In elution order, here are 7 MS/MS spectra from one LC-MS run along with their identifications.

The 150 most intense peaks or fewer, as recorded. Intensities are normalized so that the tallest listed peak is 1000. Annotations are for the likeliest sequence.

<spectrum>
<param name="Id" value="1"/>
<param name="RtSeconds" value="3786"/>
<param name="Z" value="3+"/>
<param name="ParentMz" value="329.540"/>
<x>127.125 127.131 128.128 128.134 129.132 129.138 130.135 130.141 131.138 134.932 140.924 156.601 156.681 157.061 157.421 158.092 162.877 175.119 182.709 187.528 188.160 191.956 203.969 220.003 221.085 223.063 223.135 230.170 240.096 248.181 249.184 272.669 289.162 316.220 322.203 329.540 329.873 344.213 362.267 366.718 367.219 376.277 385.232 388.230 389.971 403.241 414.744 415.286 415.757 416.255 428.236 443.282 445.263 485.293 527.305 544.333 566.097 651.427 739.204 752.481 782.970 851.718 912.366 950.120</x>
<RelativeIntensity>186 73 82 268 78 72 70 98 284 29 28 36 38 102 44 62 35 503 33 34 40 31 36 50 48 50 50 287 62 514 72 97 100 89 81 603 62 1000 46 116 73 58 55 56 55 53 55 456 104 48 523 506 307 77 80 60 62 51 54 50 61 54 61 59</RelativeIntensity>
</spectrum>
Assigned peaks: [(344.213, "b1"), (329.540, "precursor 3+"), (428.236, "y4-NH3"), (443.282, "b2"), (175.119, "y1"), (415.286, "a2"), (445.263, "y4"), (230.170, "intact tag"), (131.138, "reporter"), (128.134, "reporter"), (127.125, "reporter"), (130.141, "reporter"), (272.669, "y5 2+"), (316.220, "a1"), (128.128, "reporter"), (322.203, "y6 2+"), (527.305, "y5-NH3"), (129.132, "reporter"), (127.131, "reporter"), (129.138, "reporter"), (130.135, "reporter"), (158.092, "y1-NH3"), (329.873, "precursor 3+ 13C"), (544.333, "y5"), (223.135, "y4 2+")]
Hits:
* [+229.1629]-NVVGGRR | strong, 95%

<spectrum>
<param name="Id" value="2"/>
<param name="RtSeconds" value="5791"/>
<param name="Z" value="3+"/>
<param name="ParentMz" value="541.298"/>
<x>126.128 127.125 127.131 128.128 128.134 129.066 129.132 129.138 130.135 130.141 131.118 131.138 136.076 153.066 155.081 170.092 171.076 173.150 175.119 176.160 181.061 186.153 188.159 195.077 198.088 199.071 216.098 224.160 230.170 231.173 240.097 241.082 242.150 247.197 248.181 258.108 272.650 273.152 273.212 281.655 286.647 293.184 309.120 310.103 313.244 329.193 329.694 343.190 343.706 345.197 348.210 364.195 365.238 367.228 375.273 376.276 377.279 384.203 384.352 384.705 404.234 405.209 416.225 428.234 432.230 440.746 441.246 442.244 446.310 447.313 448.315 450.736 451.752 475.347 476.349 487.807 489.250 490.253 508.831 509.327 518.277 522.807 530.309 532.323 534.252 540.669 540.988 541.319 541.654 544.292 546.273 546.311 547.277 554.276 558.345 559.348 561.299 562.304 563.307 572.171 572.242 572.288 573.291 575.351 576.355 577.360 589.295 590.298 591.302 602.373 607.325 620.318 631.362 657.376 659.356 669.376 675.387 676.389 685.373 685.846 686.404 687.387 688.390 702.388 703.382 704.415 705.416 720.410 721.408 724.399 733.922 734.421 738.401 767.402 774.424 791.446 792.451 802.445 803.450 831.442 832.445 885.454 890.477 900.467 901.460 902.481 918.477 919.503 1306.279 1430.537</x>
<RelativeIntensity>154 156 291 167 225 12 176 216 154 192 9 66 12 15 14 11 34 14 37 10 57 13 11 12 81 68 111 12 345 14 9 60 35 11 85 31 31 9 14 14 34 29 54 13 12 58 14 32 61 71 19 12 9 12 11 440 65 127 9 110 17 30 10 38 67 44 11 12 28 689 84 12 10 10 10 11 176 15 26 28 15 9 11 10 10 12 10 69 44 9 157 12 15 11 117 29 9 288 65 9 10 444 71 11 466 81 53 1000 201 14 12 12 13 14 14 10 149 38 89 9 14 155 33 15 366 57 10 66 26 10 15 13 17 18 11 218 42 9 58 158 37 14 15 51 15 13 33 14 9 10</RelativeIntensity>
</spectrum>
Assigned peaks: [(590.298, "b4"), (447.313, "y2"), (576.355, "y3"), (572.288, "b4-H2O"), (376.276, "y1"), (703.382, "b5"), (230.170, "intact tag"), (127.131, "reporter"), (562.304, "a4"), (128.134, "reporter"), (791.446, "y5"), (129.138, "reporter"), (591.302, "b4 13C"), (130.141, "reporter"), (489.250, "b3"), (129.132, "reporter"), (128.128, "reporter"), (831.442, "b6"), (127.125, "reporter"), (687.387, "y4-NH3"), (126.128, "reporter"), (130.135, "reporter"), (675.387, "a5"), (558.345, "y3-H2O"), (216.098, "internal-QS"), (685.373, "b5-H2O"), (448.315, "y2 13C"), (198.088, "internal-QS-H2O"), (577.360, "y3 13C"), (345.197, "b1"), (573.291, "b4-H2O 13C"), (432.230, "b2"), (131.138, "reporter"), (563.307, "a4 13C"), (377.279, "y1 13C"), (343.706, "y4-H2O 2+"), (803.450, "a6"), (704.415, "y4"), (900.467, "b7-H2O"), (792.451, "y5 13C"), (676.389, "a5 13C"), (832.445, "b6 13C"), (242.150, "internal-LQ"), (918.477, "b7"), (688.390, "y4-NH3 13C"), (258.108, "internal-QE"), (559.348, "y3-H2O 13C"), (404.234, "a2"), (490.253, "b3 13C"), (890.477, "a7"), (231.173, "intact tag 13C"), (919.503, "y6"), (686.404, "y4-H2O"), (902.481, "y6-NH3"), (224.160, "y2 2+"), (774.424, "y5-NH3"), (705.416, "y4 13C"), (240.097, "internal-QE-H2O")]
Hits:
* [+229.1629]-DSGTLQSQEAK[+229.1629] | very strong, 99%

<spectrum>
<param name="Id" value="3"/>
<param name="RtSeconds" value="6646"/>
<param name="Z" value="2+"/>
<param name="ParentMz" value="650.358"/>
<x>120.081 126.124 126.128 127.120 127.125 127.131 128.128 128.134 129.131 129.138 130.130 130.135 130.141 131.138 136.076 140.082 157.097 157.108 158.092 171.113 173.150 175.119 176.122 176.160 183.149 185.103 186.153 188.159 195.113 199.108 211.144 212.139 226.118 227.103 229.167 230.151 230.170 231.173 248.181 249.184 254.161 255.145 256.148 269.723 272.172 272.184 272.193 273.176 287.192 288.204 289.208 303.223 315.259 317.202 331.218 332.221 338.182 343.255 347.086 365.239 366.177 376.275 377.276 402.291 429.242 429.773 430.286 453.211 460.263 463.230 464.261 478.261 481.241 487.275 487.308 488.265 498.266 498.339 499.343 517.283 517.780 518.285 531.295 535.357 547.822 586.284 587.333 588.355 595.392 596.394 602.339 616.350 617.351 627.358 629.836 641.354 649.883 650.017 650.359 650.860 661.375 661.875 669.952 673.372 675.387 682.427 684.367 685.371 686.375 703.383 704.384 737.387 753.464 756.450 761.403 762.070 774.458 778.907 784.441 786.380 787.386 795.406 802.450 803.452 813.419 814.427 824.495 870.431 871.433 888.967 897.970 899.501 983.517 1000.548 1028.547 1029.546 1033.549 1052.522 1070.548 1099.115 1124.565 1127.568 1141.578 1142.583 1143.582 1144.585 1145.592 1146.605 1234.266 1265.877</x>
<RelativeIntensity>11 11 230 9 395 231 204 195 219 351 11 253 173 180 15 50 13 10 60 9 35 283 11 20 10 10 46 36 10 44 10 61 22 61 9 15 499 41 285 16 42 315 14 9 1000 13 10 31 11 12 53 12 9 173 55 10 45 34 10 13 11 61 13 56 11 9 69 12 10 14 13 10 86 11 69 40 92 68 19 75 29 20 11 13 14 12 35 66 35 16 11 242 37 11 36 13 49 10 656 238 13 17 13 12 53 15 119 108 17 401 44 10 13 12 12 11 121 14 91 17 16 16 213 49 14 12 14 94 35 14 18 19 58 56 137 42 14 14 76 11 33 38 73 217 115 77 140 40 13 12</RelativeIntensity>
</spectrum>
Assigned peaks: [(272.172, "y2"), (650.359, "precursor 2+"), (230.170, "intact tag"), (703.383, "b5"), (127.125, "reporter"), (129.138, "reporter"), (255.145, "y2-NH3"), (175.119, "y1"), (130.135, "reporter"), (616.350, "b4"), (650.860, "precursor 2+ 13C"), (127.131, "reporter"), (126.128, "reporter"), (129.131, "reporter"), (802.450, "b6"), (128.128, "reporter"), (128.134, "reporter"), (131.138, "reporter"), (130.141, "reporter"), (317.202, "b1"), (1028.547, "b8"), (774.458, "a6"), (684.367, "y6"), (685.371, "y6 13C"), (870.431, "y8"), (498.266, "y4"), (784.441, "b6-H2O"), (481.241, "y4-NH3"), (487.308, "b3"), (430.286, "b2"), (588.355, "a4"), (227.103, "internal-PE"), (158.092, "y1-NH3"), (983.517, "y9"), (1000.548, "a8"), (402.291, "a2"), (289.208, "a1"), (675.387, "a5"), (803.452, "b6 13C"), (199.108, "internal-PE-CO"), (704.384, "b5 13C"), (254.161, "y2-H2O"), (1029.546, "b8 13C"), (231.173, "intact tag 13C"), (617.351, "b4 13C"), (871.433, "y8 13C"), (273.176, "y2 13C"), (899.501, "b7"), (686.375, "y6 13C2"), (795.406, "y7-H2O"), (256.148, "y2-NH3 13C"), (641.354, "precursor-H2O 2+"), (176.122, "y1 13C"), (126.124, "reporter"), (130.130, "reporter"), (157.108, "y1-H2O"), (127.120, "reporter"), (171.113, "internal-IG")]
Hits:
* [+229.1629]-SIGESVPEPR | very strong, 99%

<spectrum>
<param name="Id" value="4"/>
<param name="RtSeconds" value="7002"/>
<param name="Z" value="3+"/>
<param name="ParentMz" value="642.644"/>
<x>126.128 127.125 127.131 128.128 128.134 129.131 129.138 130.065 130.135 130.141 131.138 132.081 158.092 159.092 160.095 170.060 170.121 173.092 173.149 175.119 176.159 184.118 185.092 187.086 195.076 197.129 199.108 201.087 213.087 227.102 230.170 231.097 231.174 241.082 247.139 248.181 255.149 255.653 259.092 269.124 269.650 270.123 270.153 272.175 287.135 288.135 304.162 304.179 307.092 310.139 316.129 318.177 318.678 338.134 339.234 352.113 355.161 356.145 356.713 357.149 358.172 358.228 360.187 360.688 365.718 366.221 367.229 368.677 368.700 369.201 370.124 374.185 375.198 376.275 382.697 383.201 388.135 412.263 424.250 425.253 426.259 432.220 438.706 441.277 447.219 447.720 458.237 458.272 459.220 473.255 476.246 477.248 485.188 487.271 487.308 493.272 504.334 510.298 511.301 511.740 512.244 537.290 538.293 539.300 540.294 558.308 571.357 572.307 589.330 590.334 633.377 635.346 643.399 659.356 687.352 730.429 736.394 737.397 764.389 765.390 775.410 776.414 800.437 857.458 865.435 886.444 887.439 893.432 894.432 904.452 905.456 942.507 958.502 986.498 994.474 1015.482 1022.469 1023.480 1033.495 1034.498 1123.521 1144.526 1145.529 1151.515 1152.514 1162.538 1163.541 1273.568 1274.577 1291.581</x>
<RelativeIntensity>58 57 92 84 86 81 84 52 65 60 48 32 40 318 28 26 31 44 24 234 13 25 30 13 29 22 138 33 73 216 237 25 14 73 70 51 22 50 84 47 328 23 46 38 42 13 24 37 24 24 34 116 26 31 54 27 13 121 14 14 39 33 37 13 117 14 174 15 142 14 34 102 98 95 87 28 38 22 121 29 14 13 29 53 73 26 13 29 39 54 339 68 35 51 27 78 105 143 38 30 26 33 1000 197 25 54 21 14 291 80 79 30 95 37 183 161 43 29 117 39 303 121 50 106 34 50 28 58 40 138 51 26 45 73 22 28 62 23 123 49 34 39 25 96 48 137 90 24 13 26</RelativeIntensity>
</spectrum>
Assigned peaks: [(538.293, "b3"), (476.246, "y4"), (269.650, "b3 2+"), (159.092, "imm W"), (775.410, "y6"), (589.330, "y5"), (230.170, "intact tag"), (175.119, "y1"), (227.102, "internal-PE"), (539.300, "b3 13C"), (367.229, "b1"), (510.298, "a3"), (199.108, "internal-PE-CO"), (904.452, "y7"), (1162.538, "y9"), (1033.495, "y8"), (356.145, "internal-PEE"), (424.250, "b2"), (776.414, "y6 13C"), (764.389, "b5"), (318.177, "b4 2+"), (374.185, "b5-NH3 2+"), (375.198, "y3"), (1151.515, "b8"), (127.131, "reporter"), (1163.541, "y9 13C"), (382.697, "b5 2+"), (128.134, "reporter"), (129.138, "reporter"), (259.092, "internal-EE"), (128.128, "reporter"), (129.131, "reporter"), (590.334, "y5 13C"), (241.082, "internal-EE-H2O"), (447.219, "b6 2+"), (477.248, "y4 13C"), (130.135, "reporter"), (1022.469, "b7"), (130.141, "reporter"), (893.432, "b6"), (126.128, "reporter"), (127.125, "reporter"), (339.234, "a1"), (905.456, "y7 13C"), (886.444, "y7-H2O"), (1034.498, "y8 13C"), (131.138, "reporter"), (1152.514, "b8 13C"), (269.124, "internal-GNP"), (270.153, "b3 2+ 13C"), (173.092, "internal-TA"), (736.394, "a5"), (287.135, "y2-NH3"), (158.092, "y1-NH3"), (894.432, "b6 13C"), (1144.526, "y9-H2O"), (765.390, "b5 13C"), (358.172, "y3-NH3"), (459.220, "y4-NH3"), (388.135, "internal-EEE"), (511.301, "a3 13C"), (485.188, "internal-PEEE"), (370.124, "internal-EEE-H2O"), (316.129, "internal-EW"), (865.435, "a6"), (1123.521, "a8"), (201.087, "internal-AE"), (338.134, "internal-PEE-H2O"), (511.740, "b7 2+"), (635.346, "b4"), (425.253, "b2 13C"), (438.706, "b6-NH3 2+"), (737.397, "a5 13C"), (160.095, "imm W 13C"), (1015.482, "y8-H2O"), (383.201, "b5 2+ 13C"), (1291.581, "y10"), (512.244, "b7 2+ 13C"), (447.720, "b6 2+ 13C"), (318.678, "b4 2+ 13C"), (1145.529, "y9-H2O 13C"), (231.097, "internal-EE-CO"), (184.118, "b1 2+"), (304.162, "y2"), (1273.568, "y10-H2O"), (1023.480, "b7 13C"), (994.474, "a7"), (572.307, "y5-NH3"), (426.259, "b2 13C2"), (231.174, "intact tag 13C"), (357.149, "internal-PEE 13C"), (458.237, "y4-H2O"), (1274.577, "y10-H2O 13C"), (288.135, "internal-EW-CO")]
Hits:
* [+229.1629]-HGNPEEEEWLTAER | very strong, 99%
Likely also present: [+229.1629]-QEAELGEPDPEQK[+229.1629] (3+), giving y1 376.275, b2 487.271, y2 504.334, b3 558.308, y3 633.377, b4 687.352, y4 730.429, b5 800.437, b6 857.458, y6 942.507, b7 986.498

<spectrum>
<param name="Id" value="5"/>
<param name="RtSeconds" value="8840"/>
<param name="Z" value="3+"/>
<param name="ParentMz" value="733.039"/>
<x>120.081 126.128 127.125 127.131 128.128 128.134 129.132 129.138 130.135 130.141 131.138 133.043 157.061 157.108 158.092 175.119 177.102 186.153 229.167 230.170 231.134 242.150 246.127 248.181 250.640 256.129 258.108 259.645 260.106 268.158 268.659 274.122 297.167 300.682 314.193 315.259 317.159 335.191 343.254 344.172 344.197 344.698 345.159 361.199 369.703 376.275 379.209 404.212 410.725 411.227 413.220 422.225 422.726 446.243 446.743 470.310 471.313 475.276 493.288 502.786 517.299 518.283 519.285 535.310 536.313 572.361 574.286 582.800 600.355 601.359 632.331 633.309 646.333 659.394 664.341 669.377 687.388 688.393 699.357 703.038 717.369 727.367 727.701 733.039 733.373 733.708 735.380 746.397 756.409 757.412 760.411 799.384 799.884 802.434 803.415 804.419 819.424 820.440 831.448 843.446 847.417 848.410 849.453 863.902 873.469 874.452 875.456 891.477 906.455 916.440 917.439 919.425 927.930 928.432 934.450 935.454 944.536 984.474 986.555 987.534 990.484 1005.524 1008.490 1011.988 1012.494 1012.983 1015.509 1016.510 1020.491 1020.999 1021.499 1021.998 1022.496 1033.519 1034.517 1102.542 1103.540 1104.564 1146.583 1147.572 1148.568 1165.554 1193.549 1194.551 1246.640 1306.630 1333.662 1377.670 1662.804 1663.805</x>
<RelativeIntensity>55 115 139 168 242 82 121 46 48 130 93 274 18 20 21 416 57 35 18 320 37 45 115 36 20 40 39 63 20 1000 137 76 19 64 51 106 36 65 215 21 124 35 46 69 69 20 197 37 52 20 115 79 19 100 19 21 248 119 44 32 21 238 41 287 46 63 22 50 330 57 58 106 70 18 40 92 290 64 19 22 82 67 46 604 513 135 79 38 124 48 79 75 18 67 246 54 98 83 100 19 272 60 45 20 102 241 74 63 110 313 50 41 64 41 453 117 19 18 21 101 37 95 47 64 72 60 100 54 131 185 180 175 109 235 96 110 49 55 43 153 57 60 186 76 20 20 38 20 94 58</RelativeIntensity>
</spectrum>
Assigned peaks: [(268.158, "y4 2+"), (733.039, "precursor 3+"), (733.373, "precursor 3+ 13C"), (934.450, "b6"), (175.119, "y1"), (600.355, "b3"), (230.170, "intact tag"), (916.440, "b6-H2O"), (687.388, "b4"), (535.310, "y4"), (133.043, "imm C(cam)"), (847.417, "b5"), (471.313, "b2"), (803.415, "y7-NH3"), (128.128, "reporter"), (874.452, "y8-NH3"), (518.283, "y4-NH3"), (1033.519, "b7"), (343.254, "b1"), (1193.549, "b8"), (127.131, "reporter"), (1147.572, "y10-NH3"), (127.125, "reporter"), (268.659, "y4 2+ 13C"), (733.708, "precursor 3+ 13C2"), (130.141, "reporter"), (129.132, "reporter"), (935.454, "b6 13C"), (126.128, "reporter"), (246.127, "internal-C[+57.0215]L-CO"), (906.455, "a6"), (315.259, "a1"), (633.309, "y5-NH3"), (873.469, "y8-H2O"), (987.534, "y9-NH3"), (1015.509, "b7-H2O"), (446.243, "y8 2+"), (819.424, "a5"), (1034.517, "b7 13C"), (1005.524, "a7"), (1662.804, "b13"), (131.138, "reporter"), (669.377, "b4-H2O"), (820.440, "y7"), (128.134, "reporter"), (274.122, "internal-C[+57.0215]L"), (1194.551, "b8 13C"), (799.384, "y14 2+"), (875.456, "y8-NH3 13C"), (361.199, "internal-GFR"), (727.367, "precursor-NH3 3+"), (802.434, "y7-H2O"), (927.930, "y16 2+"), (688.393, "b4 13C"), (259.645, "y4-NH3 2+"), (891.477, "y8"), (572.361, "a3"), (1165.554, "a8"), (632.331, "y11 2+"), (1663.805, "b13 13C"), (601.359, "b3 13C"), (1148.568, "y10-NH3 13C"), (120.081, "imm F"), (1016.510, "b7-H2O 13C"), (804.419, "y7-NH3 13C"), (410.725, "y7 2+"), (314.193, "y2-NH3"), (917.439, "b6-H2O 13C"), (582.800, "y10 2+"), (130.135, "reporter"), (536.313, "y4 13C"), (345.159, "internal-C[+57.0215]LA"), (129.138, "reporter"), (727.701, "precursor-NH3 3+ 13C"), (242.150, "internal-LAG"), (1146.583, "y10-H2O"), (919.425, "y16-NH3 2+"), (928.432, "y16 2+ 13C"), (519.285, "y4-NH3 13C"), (258.108, "internal-QE"), (1333.662, "y12-NH3"), (746.397, "y6-NH3"), (231.134, "y3-NH3 2+"), (317.159, "y5-NH3 2+"), (502.786, "y9 2+"), (574.286, "y10-NH3 2+"), (517.299, "y4-H2O"), (986.555, "y9-H2O"), (158.092, "y1-NH3"), (1377.670, "b10"), (1306.630, "b9"), (260.106, "internal-VC[+57.0215]"), (157.108, "y1-H2O"), (863.902, "y15 2+"), (411.227, "y7 2+ 13C"), (1246.640, "y11-NH3"), (446.743, "y8 2+ 13C"), (799.884, "y14 2+ 13C"), (659.394, "a4")]
Hits:
* [+229.1629]-LQESC[+57.0215]SVC[+57.0215]LAGLDGFRR | very strong, 99%

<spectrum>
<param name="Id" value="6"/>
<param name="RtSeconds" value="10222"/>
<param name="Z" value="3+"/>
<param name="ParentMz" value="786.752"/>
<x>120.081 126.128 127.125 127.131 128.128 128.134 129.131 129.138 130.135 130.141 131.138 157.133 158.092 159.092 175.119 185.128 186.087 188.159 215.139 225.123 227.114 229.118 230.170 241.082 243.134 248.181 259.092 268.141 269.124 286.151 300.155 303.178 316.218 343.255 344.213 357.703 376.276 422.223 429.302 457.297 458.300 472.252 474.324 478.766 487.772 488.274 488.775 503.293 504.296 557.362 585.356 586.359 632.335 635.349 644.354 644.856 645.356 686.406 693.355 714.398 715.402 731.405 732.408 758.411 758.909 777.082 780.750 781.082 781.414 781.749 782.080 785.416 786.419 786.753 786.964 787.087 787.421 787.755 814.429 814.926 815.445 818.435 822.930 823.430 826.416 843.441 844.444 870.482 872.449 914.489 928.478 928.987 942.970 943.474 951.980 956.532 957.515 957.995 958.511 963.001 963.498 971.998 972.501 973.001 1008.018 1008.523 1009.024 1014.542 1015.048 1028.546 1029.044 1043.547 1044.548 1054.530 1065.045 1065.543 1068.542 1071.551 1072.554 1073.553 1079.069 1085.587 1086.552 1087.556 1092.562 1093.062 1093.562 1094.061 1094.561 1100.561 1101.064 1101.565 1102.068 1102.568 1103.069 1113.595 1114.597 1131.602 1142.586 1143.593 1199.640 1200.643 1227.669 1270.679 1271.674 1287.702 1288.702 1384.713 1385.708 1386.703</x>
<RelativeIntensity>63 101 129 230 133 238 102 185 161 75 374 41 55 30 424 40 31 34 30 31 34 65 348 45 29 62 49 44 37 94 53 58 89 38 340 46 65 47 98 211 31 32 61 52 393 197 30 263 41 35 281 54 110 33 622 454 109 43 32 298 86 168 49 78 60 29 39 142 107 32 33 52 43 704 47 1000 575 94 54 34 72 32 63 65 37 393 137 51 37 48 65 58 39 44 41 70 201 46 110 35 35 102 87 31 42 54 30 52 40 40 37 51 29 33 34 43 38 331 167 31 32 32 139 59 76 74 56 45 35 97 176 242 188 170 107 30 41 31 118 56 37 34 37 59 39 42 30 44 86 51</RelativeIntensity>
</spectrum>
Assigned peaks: [(787.087, "precursor 3+ 13C"), (786.753, "precursor 3+"), (644.354, "y11 2+"), (787.421, "precursor 3+ 13C2"), (644.856, "y11 2+ 13C"), (175.119, "y1"), (843.441, "b5"), (487.772, "y8 2+"), (131.138, "reporter"), (230.170, "intact tag"), (344.213, "b1"), (1071.551, "b7"), (714.398, "b4"), (585.356, "b3"), (503.293, "y4"), (128.134, "reporter"), (127.131, "reporter"), (457.297, "b2"), (957.515, "y8-NH3"), (488.274, "y8 2+ 13C"), (129.138, "reporter"), (731.405, "y6"), (1072.554, "b7 13C"), (130.135, "reporter"), (781.082, "precursor-NH3 3+"), (1086.552, "y9-NH3"), (844.444, "b5 13C"), (128.128, "reporter"), (127.125, "reporter"), (1142.586, "b8"), (958.511, "y8-NH3 13C"), (632.335, "y5"), (645.356, "y11 2+ 13C2"), (781.414, "precursor-NH3 3+ 13C"), (129.131, "reporter"), (971.998, "b15 2+"), (126.128, "reporter"), (429.302, "a2"), (787.755, "precursor 3+ 13C3"), (286.151, "y2-NH3"), (316.218, "a1"), (972.501, "b15 2+ 13C"), (715.402, "b4 13C"), (1385.708, "y12-NH3"), (758.411, "y13 2+"), (1092.562, "b17 2+"), (130.141, "reporter"), (1093.062, "b17 2+ 13C"), (815.445, "a5"), (956.532, "b6"), (229.118, "internal-ID"), (823.430, "y14 2+ 13C"), (928.478, "b14 2+"), (822.930, "y14 2+"), (758.909, "y13 2+ 13C"), (1087.556, "y9-NH3 13C"), (1270.679, "y11-NH3"), (928.987, "b14 2+ 13C"), (303.178, "y2"), (1143.593, "b8 13C"), (1093.562, "b17 2+ 13C2"), (158.092, "y1-NH3"), (814.429, "b12 2+"), (1008.523, "y17 2+ 13C"), (586.359, "b3 13C"), (300.155, "internal-IDA"), (478.766, "y8-H2O 2+"), (870.482, "y7-NH3"), (1386.703, "y12-NH3 13C"), (259.092, "internal-EE"), (732.408, "y6 13C"), (1094.061, "b17 2+ 13C3"), (241.082, "internal-EE-H2O"), (1384.713, "b10"), (943.474, "y16-NH3 2+ 13C"), (686.406, "a4"), (1287.702, "y11"), (1008.018, "y17 2+"), (1114.597, "a8"), (157.133, "internal-AL-CO"), (504.296, "y4 13C"), (1028.546, "b16 2+"), (185.128, "internal-AL"), (1271.674, "y11-NH3 13C"), (942.970, "y16-NH3 2+"), (780.750, "precursor-H2O 3+"), (1199.640, "y10-NH3"), (826.416, "b5-NH3"), (1029.044, "b16 2+ 13C"), (963.001, "b15-H2O 2+"), (963.498, "b15-H2O 2+ 13C"), (557.362, "a3"), (1200.643, "y10-NH3 13C"), (814.926, "b12 2+ 13C"), (782.080, "precursor-NH3 3+ 13C3"), (635.349, "y11-H2O 2+"), (1054.530, "b7-NH3"), (693.355, "y12-NH3 2+"), (472.252, "internal-ESRV"), (781.749, "precursor-NH3 3+ 13C2"), (1073.553, "b7 13C2"), (973.001, "b15 2+ 13C2"), (458.300, "b2 13C"), (225.123, "internal-EI-H2O"), (1288.702, "y11 13C"), (1009.024, "y17 2+ 13C2"), (215.139, "internal-EI-CO"), (488.775, "y8 2+ 13C2"), (243.134, "internal-EI")]
Hits:
* [+229.1629]-NLQEEIDALESRVESIQR | very strong, 99%

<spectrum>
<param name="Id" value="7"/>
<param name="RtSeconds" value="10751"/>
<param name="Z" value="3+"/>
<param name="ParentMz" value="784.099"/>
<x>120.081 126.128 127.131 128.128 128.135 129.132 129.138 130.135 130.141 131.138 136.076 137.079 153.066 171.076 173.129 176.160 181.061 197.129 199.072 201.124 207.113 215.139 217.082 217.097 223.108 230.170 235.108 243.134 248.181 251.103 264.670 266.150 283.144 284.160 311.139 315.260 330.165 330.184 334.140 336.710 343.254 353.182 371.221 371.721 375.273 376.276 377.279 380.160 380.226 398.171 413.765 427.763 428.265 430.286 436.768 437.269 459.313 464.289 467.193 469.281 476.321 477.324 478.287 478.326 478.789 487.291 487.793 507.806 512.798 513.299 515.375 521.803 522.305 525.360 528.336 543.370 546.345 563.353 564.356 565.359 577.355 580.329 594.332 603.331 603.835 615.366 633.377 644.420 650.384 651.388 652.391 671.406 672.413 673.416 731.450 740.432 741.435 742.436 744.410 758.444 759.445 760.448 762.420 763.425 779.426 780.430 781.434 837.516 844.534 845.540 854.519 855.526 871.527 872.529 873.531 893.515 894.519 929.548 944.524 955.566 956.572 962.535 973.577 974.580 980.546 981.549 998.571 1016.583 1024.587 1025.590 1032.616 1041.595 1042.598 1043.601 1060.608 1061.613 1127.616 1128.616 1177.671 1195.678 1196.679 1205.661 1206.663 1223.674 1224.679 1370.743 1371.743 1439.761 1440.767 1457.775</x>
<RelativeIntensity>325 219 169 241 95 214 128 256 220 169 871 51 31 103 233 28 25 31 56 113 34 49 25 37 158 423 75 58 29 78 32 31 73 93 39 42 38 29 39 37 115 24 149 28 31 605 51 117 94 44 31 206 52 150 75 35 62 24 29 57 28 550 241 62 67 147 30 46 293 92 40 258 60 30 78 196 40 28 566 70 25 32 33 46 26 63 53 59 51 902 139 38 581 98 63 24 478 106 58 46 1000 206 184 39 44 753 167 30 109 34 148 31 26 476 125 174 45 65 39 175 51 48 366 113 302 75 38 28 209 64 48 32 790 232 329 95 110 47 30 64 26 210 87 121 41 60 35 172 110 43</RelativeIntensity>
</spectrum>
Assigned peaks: [(759.445, "b5"), (651.388, "y4"), (136.076, "imm Y"), (1042.598, "b8-H2O"), (780.430, "y5"), (376.276, "y1"), (672.413, "b4"), (564.356, "y3"), (477.324, "y2"), (741.435, "b5-H2O"), (872.529, "b6"), (230.170, "intact tag"), (973.577, "b7"), (1060.608, "b8"), (120.081, "imm F"), (980.546, "y7"), (130.135, "reporter"), (128.128, "reporter"), (173.129, "internal-SL-CO"), (1043.601, "b8-H2O 13C"), (130.141, "reporter"), (126.128, "reporter"), (129.132, "reporter"), (1205.661, "b9-H2O"), (760.448, "b5 13C"), (543.370, "b3"), (762.420, "y5-H2O"), (955.566, "b7-H2O"), (893.515, "y6"), (1439.761, "b11-H2O"), (131.138, "reporter"), (127.131, "reporter"), (781.434, "y5 13C"), (223.108, "internal-SY-CO"), (430.286, "b2"), (854.519, "b6-H2O"), (652.391, "y4 13C"), (129.138, "reporter"), (873.531, "b6 13C"), (1223.674, "b9"), (380.160, "internal-SYF-H2O"), (343.254, "b1"), (974.580, "b7 13C"), (201.124, "internal-SL"), (1440.767, "b11-H2O 13C"), (1127.616, "y8"), (844.534, "a6"), (742.436, "b5-H2O 13C"), (673.416, "b4 13C"), (1061.613, "b8 13C"), (128.135, "reporter"), (1206.663, "b9-H2O 13C"), (251.103, "internal-SY"), (235.108, "internal-FS"), (981.549, "y7 13C"), (283.144, "internal-YF-CO"), (565.359, "y3 13C"), (1195.678, "a9"), (731.450, "a5"), (459.313, "y2-H2O"), (478.326, "y2 13C"), (1370.743, "b10"), (644.420, "a4"), (243.134, "internal-LE"), (199.072, "internal-ES-H2O"), (633.377, "y4-H2O"), (377.279, "y1 13C"), (956.572, "b7-H2O 13C"), (137.079, "imm Y 13C"), (215.139, "internal-LT"), (1032.616, "a8"), (962.535, "y7-H2O"), (1128.616, "y8 13C"), (894.519, "y6 13C"), (398.171, "internal-SYF"), (1457.775, "b11"), (315.260, "a1"), (1224.679, "b9 13C"), (515.375, "a3"), (546.345, "y3-H2O"), (311.139, "internal-YF"), (763.425, "y5-H2O 13C"), (330.165, "internal-SLE"), (217.097, "internal-FS-H2O"), (1371.743, "b10 13C"), (207.113, "internal-FS-CO"), (845.540, "a6 13C"), (855.526, "b6-H2O 13C"), (197.129, "internal-LT-H2O"), (525.360, "b3-H2O"), (1196.679, "a9 13C"), (217.082, "internal-ES")]
Hits:
* [+229.1629]-LSLESLTSYFSIESSTK[+229.1629] | very strong, 99%

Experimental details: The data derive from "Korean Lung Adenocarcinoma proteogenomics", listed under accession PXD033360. The sample was obtained from Homo sapiens. Conditions of this sample: material: lung tissue; clinical group: never-smoker lung adenocarcinoma without EGFR or ALK alteration; extract: tryptic peptides, high-pH reversed-phase fraction, global proteome; fraction: 22. Protease: trypsin. Instrument = Q Exactive; fragmentation = HCD.